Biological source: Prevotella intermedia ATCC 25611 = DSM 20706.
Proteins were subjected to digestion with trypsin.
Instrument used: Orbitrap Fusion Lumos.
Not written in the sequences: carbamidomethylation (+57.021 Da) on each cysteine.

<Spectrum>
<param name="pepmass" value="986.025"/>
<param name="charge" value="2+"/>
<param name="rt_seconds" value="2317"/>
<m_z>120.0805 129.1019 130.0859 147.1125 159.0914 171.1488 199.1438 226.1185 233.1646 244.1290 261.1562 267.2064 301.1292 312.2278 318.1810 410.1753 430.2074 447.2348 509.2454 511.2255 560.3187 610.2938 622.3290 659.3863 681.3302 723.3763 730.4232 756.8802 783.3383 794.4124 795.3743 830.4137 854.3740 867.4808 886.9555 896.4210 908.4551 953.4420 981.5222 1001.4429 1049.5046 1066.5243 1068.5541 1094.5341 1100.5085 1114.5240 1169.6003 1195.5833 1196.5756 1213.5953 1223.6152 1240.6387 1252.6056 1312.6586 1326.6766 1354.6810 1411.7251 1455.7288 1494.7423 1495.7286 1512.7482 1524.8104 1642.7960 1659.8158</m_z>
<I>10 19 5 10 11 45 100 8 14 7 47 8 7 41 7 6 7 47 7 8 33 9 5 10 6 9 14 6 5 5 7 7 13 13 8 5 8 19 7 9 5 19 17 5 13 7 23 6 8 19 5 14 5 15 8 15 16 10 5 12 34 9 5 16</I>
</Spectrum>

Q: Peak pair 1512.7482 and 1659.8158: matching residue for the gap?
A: They sit 147.0676 apart, and that matches phenylalanine (F) (residue mass 147.0684).

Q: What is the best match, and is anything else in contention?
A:
* VVLFGTNATSNHAVIWNK [99%]

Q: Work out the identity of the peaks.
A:
199.1438: b2
447.2348: y3
261.1562: y2
171.1488: a2
312.2278: b3
1512.7482: y14
560.3187: y4
1169.6003: y10
129.1019: y1-H2O
1068.5541: y9
1411.7251: b14
1659.8158: y15
1354.6810: y12
1312.6586: b13
1240.6387: y11
730.4232: y6
867.4808: y7
1495.7286: y14-NH3
159.0914: W immonium
120.0805: F immonium
659.3863: y5
147.1125: y1
1455.7288: y13
1524.8104: b15
886.9555: y16++
430.2074: y3-NH3
981.5222: y8
301.1292: internal WN
244.1290: y2-NH3
830.4137: y15++
318.1810: internal LFG
410.1753: internal SNHA
756.8802: y14++
1494.7423: y14-H2O
1223.6152: b12-H2O
130.0859: y1-NH3
1642.7960: y15-NH3

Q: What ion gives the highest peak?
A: Peak m/z 199.1438 -> b2: the first 2 residues (VV), charge 1+.

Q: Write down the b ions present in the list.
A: b2, b3, b13, b14 and b15.

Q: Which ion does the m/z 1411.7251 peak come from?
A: That peak, m/z 1411.7251, is b14: the first 14 residues (VVLFGTNATSNHAV), charge 1+.